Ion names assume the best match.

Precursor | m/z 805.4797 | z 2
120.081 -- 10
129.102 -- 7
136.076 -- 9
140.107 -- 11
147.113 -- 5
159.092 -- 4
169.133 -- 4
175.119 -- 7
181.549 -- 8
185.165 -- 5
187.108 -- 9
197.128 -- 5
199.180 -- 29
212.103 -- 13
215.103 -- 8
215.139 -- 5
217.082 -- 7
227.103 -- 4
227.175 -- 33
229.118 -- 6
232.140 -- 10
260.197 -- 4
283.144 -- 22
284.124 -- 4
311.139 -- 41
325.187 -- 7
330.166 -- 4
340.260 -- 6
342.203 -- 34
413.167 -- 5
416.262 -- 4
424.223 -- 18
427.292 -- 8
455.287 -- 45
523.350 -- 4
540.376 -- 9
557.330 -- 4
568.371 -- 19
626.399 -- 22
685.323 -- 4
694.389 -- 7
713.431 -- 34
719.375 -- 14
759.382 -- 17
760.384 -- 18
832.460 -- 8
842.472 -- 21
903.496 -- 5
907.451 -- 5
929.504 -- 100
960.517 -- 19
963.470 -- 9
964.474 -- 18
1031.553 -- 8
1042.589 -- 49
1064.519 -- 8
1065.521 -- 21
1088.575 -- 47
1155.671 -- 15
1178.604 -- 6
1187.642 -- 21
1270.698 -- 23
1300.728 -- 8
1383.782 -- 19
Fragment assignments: 175.12 [y1+], 199.18 [a2+], 217.08 [internal SE], 227.18 [b2+], 229.12 [internal LD], 232.14 [y2+], 330.17 [internal ISE], 340.26 [b3+], 342.20 [internal ILD], 416.26 [y3+], 427.29 [a4+], 455.29 [b4+], 540.38 [a5+], 568.37 [b5+], 626.40 [y5+], 713.43 [y6+], 842.47 [y7+], 929.50 [y8+], 1042.59 [y9+], 1155.67 [y10+], 1270.70 [y11+], 1383.78 [y12+]
Best hit: IILDLISESPIK[+56.0262]GR
ID confidence: 0.90
Next best: none in contention
PTMs: propionylation on K12 | Chemical formula: C73H128N18O22 | Mass error: -0.1 ppm | Explained intensity: 52% | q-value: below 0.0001 | Source protein: Heterogeneous nuclear ribonucleoprotein K (HNRNPK, P61978) | Species: Homo sapiens | Neutral mass: 1608.945 Da

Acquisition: The study's record names Escherichia coli and Homo sapiens. Protease: trypsin. Acquisition details: instrument Orbitrap Eclipse, fragmentation HCD.